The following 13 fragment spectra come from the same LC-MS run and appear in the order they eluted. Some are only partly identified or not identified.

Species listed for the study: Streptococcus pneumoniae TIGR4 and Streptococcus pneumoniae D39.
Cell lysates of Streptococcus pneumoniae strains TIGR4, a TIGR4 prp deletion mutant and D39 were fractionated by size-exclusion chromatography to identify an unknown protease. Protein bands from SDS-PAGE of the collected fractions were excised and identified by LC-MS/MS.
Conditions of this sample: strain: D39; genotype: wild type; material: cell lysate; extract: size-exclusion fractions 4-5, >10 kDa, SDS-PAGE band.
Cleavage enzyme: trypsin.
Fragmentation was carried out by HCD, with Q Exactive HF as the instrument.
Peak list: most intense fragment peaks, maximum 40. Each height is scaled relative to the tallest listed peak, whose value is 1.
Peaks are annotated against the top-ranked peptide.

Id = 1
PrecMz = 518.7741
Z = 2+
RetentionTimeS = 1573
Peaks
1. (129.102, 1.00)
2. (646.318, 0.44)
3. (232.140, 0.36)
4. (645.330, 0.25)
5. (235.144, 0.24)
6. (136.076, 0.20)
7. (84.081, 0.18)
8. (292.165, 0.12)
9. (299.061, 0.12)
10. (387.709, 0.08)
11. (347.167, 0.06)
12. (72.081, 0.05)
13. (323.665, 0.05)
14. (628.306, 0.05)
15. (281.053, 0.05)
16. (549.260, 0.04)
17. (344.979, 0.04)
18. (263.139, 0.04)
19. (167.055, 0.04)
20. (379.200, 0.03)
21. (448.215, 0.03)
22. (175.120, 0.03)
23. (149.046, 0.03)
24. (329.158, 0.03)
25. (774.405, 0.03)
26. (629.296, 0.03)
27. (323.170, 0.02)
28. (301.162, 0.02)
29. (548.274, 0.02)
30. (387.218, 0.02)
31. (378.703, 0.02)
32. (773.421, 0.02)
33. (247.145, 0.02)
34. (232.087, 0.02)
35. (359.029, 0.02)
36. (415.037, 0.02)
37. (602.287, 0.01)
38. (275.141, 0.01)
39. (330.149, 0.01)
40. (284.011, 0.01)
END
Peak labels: y1 +R 175.120, y2 +G 232.140, y3 +N[+0.9840] 347.167, y4 +T 448.215, y5 +T 549.260, y6 +P 646.318, y6(2+) 323.665, y7 +K 774.405, y7(2+) 387.709, b2 +VY 263.139, y3-H2O 329.158, y6-H2O 628.306, y6-NH3 629.296, y7-H2O(2+) 378.703, y7-NH3(2+) 379.200, a2 235.144, int YK 292.165, imm. V 72.081, imm. K-NH3 84.081, imm. Y 136.076
Call: VYKPTTN[+0.9840]GR
Probability: 0.99
Other possibilities: none
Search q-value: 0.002

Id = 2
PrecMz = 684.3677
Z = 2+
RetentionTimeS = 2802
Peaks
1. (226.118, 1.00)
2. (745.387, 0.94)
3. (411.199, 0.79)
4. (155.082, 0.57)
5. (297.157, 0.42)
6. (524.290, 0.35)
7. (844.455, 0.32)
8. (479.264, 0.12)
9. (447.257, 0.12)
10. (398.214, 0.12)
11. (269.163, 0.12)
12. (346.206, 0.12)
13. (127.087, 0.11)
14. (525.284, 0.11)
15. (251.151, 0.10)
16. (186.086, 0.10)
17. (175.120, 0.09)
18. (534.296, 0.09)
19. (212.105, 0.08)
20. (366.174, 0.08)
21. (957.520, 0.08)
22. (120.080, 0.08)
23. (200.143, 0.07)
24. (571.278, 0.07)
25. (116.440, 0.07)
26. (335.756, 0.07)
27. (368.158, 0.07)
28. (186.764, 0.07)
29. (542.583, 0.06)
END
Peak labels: y4 346.206, y5 +T 447.257, y6 +S 534.296, y8 +PN 745.387, y9 +V 844.455, y10 +I 957.520, y10(2+) 479.264, b2 +[+26.0157]-AG 155.082, b3 +A 226.118, b4 +A 297.157, b5 +N 411.199, b6 +I 524.290, a2 127.087, a4 269.163, int AN 186.086, int PN 212.105
Call: [+26.0157]-AGAANIVPNSTGAAK
Probability: 0.90
Other possibilities: none
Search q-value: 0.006

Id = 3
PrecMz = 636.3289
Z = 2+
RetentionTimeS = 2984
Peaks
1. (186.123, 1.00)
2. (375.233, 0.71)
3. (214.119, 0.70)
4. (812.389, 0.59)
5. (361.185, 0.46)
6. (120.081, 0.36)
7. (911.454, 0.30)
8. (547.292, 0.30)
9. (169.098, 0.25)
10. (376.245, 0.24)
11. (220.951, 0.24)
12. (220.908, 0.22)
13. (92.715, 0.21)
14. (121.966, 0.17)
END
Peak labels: y3 +SIR 375.233, y5 +GN[+0.9840] 547.292, y8 +GAH 812.389, y9 +V 911.454, b2 +NV 214.119, b3 +F 361.185, a2 186.123, imm. F 120.081
Call: NVFVGAHGN[+0.9840]SIR
Probability: 0.80
Other possibilities: none

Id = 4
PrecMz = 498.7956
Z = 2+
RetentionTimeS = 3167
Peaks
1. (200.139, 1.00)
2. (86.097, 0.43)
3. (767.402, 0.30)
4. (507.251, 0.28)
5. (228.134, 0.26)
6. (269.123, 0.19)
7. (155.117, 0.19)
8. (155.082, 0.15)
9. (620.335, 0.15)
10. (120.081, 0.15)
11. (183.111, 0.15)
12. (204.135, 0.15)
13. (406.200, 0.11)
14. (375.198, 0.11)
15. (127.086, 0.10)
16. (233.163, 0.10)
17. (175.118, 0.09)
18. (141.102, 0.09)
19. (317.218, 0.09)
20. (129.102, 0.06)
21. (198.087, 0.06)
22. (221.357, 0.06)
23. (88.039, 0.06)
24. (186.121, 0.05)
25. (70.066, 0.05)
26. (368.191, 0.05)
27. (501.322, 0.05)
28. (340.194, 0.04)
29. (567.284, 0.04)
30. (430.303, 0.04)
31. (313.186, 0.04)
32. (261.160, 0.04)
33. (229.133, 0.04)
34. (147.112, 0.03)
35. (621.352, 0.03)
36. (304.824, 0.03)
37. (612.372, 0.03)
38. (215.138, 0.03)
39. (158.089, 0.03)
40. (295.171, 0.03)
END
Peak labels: y1 +K 147.112, y2 +G 204.135, y3 +I 317.218, y4 +I 430.303, b2 +[+26.0157]-AG 155.082, b3 +N 269.123, b4 +V 368.191, b6 +QA 567.284, y1-H2O 129.102, y2-H2O 186.121, y6-NH3 612.372, a1 70.066, a2 127.086, int QAI 313.186, imm. L/I 86.097
Call: [+26.0157]-AGNVQAIIGK
Probability: 0.90
Other possibilities: none
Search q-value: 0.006

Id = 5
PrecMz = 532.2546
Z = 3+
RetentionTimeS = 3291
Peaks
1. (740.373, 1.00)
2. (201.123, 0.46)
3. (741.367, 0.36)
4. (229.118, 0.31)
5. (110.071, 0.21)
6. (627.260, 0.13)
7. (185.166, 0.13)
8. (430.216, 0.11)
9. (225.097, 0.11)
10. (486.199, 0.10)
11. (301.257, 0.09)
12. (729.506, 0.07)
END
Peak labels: no ion series assigned
Call: not identified

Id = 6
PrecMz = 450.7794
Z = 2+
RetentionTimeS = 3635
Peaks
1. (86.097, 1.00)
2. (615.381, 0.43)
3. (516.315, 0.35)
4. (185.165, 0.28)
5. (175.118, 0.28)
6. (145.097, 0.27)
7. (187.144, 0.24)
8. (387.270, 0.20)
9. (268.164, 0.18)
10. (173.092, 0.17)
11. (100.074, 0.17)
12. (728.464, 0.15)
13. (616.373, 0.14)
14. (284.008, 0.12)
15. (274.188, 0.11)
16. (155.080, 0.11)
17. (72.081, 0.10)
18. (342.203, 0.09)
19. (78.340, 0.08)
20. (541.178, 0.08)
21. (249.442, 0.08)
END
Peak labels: y1 +R 175.118, y2 +V 274.188, y3 +L 387.270, y4 +E 516.315, y5 +V 615.381, y6 +I 728.464, b2 +AT 173.092, b2-H2O 155.080, b3-H2O 268.164, a2 145.097, int IVE 342.203, imm. V 72.081, imm. L/I 86.097
Call: ATIVELVR
Probability: 0.99
Other possibilities: none
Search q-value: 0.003

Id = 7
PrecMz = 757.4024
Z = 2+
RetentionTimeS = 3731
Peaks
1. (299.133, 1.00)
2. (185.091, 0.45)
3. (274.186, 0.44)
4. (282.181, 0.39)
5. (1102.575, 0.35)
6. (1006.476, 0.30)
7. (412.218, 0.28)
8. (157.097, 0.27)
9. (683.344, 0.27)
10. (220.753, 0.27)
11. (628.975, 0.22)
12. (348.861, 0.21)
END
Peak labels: no ion series assigned
Call: no peptide assigned

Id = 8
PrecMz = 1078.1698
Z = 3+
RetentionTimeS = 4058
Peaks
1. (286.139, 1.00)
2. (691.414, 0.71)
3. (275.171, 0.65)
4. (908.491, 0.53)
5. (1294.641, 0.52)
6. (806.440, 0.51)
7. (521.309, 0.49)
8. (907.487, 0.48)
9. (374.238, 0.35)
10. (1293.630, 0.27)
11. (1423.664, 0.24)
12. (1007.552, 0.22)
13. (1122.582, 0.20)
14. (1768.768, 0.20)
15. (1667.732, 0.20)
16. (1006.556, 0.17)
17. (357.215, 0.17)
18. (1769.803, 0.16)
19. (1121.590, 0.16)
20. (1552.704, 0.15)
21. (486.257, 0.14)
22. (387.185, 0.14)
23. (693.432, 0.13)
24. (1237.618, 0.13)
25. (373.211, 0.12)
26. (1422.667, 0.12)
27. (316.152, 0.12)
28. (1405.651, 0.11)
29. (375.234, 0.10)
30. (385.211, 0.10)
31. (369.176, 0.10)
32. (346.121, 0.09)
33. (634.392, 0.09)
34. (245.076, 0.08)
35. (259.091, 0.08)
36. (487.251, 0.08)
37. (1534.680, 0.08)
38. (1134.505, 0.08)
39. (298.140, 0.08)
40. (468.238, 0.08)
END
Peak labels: no ion series assigned
Call: unassigned

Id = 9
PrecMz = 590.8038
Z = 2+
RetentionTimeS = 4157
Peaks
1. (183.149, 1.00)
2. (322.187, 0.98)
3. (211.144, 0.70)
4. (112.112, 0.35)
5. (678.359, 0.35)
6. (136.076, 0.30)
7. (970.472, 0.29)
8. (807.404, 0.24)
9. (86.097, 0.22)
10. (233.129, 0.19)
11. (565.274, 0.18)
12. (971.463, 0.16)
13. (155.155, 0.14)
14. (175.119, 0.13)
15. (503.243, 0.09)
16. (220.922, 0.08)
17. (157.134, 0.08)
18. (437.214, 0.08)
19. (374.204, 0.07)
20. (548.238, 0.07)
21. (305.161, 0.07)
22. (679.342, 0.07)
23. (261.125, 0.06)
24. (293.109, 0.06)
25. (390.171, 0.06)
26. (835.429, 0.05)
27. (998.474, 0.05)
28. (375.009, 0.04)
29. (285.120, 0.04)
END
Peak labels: y1 +R 175.119, y2 +F 322.187, y3 +D 437.214, y4 +Q 565.274, y5 +I 678.359, y6 +E 807.404, y7 +Y 970.472, b2 +[+26.0157]-LA 211.144, b3 +Y 374.204, b4 +E 503.243, y2-NH3 305.161, a1 112.112, a2 183.149, imm. L/I 86.097, imm. Y 136.076
Call: [+26.0157]-LAYEIQDFR
Probability: 0.90
Other possibilities: none
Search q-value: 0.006

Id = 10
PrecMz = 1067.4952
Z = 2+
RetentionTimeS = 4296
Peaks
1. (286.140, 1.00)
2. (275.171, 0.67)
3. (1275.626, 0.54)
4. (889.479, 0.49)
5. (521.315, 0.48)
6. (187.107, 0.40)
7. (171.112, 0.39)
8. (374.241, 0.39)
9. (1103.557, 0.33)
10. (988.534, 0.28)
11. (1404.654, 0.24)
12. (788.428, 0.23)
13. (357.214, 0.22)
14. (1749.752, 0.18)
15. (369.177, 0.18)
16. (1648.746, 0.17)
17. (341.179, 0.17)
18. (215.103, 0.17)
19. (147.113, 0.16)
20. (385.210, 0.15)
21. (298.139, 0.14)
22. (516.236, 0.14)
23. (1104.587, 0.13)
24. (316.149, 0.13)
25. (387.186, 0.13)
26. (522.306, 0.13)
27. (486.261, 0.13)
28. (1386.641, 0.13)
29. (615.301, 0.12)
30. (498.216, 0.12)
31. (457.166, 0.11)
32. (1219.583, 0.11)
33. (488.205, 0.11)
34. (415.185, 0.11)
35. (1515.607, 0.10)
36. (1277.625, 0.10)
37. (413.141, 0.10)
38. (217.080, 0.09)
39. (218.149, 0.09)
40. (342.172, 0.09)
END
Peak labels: y1 +K 147.113, y2 +A 218.149, y3 +G 275.171, y4 +V 374.241, y5 +F 521.315, y8 +N[-17.0265]GI 788.428, y9 +T 889.479, y10 +V 988.534, y11 +D 1103.557, y13 +GD 1275.626, y14 +E 1404.654, y16 +DE 1648.746, y17 +T 1749.752, b2 +GL 171.112, b3 +D 286.140, b4 +V 385.210, b5 +T 486.261, y4-NH3 357.214, y14-H2O 1386.641, int DV-CO 187.107, int DV 215.103, int TD 217.080, int VTN[-17.0265] 298.139, int DVT 316.149, int TN[-17.0265]GI 369.177
Call: GLDVTDEEGDDVTN[-17.0265]GIFVGAK
Probability: 0.70
Other possibilities: none

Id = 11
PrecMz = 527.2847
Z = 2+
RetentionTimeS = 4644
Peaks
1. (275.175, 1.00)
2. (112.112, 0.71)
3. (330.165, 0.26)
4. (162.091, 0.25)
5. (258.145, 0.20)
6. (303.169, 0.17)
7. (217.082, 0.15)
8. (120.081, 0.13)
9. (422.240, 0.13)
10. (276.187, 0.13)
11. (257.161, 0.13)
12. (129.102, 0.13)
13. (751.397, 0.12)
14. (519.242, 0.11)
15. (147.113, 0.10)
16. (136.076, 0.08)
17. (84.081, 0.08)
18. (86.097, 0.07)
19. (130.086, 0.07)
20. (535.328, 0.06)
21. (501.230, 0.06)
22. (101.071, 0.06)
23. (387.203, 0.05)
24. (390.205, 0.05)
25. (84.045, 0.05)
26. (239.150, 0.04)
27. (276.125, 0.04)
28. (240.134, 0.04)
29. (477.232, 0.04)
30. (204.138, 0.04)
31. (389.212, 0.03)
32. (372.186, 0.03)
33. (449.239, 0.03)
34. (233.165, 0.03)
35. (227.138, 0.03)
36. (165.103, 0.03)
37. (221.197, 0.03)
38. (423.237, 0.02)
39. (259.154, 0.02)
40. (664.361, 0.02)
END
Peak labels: y1 +K 147.113, y2 +Q 275.175, y3 +F 422.240, y4 +L 535.328, y5 +E 664.361, y6 +S 751.397, b2 +[+26.0157]-YL 303.169, b3 +S 390.205, b4 +E 519.242, y1-H2O 129.102, y1-NH3 130.086, y2-H2O 257.161, y2-NH3 258.145, b3-H2O 372.186, b4-H2O 501.230, a1 162.091, int SE 217.082, int LSE 330.165, int SELF 477.232, imm. E-H2O 84.045, imm. K-NH3 84.081, imm. L/I 86.097, imm. Q 101.071, imm. F 120.081, imm. Y 136.076
Call: [+26.0157]-YLSELFQK
Probability: 0.90
Other possibilities: none
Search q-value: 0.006

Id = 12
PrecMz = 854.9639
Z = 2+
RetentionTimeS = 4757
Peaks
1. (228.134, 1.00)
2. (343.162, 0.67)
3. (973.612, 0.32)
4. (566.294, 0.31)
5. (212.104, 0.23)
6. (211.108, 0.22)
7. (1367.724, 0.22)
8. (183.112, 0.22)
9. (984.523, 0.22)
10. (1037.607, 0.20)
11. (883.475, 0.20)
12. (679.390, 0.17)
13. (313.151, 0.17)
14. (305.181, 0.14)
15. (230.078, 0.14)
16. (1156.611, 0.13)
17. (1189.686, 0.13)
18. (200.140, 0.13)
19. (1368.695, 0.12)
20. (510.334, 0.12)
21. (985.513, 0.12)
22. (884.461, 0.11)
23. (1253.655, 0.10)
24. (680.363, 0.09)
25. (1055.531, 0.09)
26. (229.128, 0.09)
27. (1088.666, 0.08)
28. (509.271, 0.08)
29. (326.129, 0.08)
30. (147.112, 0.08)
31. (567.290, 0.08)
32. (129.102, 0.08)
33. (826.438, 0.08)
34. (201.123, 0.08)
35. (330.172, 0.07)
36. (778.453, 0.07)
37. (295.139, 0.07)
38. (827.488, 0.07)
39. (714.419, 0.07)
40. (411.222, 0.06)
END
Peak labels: y1 +K 147.112, y3 +TG 305.181, y5 +GF 509.271, y6 +G 566.294, y7 +I 679.390, y8 +F 826.438, y9 +G 883.475, y10 +T 984.523, y11 +A 1055.531, y12 +T 1156.611, b2 +LN 228.134, y1-H2O 129.102, b2-NH3 211.108, a2 200.140, int PN 212.104, int PNT-H2O 295.139, int PNT 313.151
Call: LNIPNTATGFIGGFTGK at M+1
Probability: 0.80
Other possibilities: LNIPN[+0.9840]TATGFIGGFTGK (0.10)

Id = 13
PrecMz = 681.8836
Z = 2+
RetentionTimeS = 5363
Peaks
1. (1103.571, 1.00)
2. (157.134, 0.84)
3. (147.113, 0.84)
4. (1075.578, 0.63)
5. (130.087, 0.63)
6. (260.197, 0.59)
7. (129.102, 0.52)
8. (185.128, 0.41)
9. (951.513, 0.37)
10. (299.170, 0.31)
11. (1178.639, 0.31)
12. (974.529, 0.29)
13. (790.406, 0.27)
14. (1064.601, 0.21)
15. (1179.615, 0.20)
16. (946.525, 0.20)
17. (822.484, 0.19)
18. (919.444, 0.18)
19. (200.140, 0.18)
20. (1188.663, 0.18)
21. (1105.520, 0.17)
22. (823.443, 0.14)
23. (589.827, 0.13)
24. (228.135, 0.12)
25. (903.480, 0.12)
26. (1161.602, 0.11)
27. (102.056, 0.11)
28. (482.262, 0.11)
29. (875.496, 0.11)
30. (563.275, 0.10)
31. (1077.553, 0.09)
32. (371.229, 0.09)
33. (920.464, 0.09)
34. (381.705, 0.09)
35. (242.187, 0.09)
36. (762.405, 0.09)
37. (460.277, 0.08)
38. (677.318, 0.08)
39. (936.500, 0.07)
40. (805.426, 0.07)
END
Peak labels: y1 +K 147.113, y2 +I 260.197, y4 +AE 460.277, y8 951.513, y9 +I 1064.601, y10 +N 1178.639, y10(2+) 589.827, b2 +AL 185.128, b3 +N 299.170, b5 +IE[+21.9819] 563.275, b6 +N 677.318, b7 +I 790.406, b9 +IA 974.529, b10 +E 1103.571, y1-H2O 129.102, y1-NH3 130.087, y2-H2O 242.187, y3-H2O 371.229, y10-NH3 1161.602, a2 157.134, a10 1075.578, int LN-CO 200.140, int LN 228.135, imm. E 102.056
Call: ALNIENIIAEIK + a sodium ion in place of a proton (+21.982 Da) (site open)
Probability: 0.90
Other possibilities: none